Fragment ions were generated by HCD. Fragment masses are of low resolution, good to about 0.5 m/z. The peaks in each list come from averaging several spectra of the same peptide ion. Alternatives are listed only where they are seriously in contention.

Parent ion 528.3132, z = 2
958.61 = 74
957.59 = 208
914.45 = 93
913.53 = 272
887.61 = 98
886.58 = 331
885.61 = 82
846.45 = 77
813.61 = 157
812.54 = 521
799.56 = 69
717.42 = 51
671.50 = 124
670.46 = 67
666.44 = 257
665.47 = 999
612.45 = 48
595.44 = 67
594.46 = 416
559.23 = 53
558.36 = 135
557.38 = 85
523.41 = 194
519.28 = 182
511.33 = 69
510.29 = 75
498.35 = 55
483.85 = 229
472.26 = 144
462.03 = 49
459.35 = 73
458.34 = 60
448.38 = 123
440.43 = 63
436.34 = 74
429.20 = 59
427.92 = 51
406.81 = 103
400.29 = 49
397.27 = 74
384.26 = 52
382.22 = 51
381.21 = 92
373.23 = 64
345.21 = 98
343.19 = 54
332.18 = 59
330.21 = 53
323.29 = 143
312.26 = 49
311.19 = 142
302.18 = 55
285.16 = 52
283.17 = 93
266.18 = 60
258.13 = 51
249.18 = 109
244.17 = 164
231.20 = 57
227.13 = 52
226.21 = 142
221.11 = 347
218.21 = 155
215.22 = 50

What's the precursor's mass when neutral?
1054.612 Da, which is the difference m/z − 1.00728 multiplied by 2.

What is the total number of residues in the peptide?
11 residues long.

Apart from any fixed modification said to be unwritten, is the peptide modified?
Yep: a heavy SILAC label on L10.

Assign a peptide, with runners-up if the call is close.
AATFAASLGL(+6)K (99%)

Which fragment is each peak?
665.47 is y7, 812.54 is y8, 594.46 is y6, 913.53 is y9, 666.44 is y7 13C, 483.85 is y10-H2O^2, 523.41 is y5, 519.28 is p-H2O^2, 244.17 is b3, 813.61 is y8 13C, 323.29 is y3, 226.21 is b3-H2O, 249.18 is y2-NH3, 406.81 is y8^2, 914.45 is y9 13C, 436.34 is y4, 595.44 is y6 13C, 373.23 is b4-H2O, 266.18 is y2

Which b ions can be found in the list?
b3.

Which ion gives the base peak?
Ion y7 is the peak at m/z 665.47: the last 7 residues (AASLGLK), charge 1+.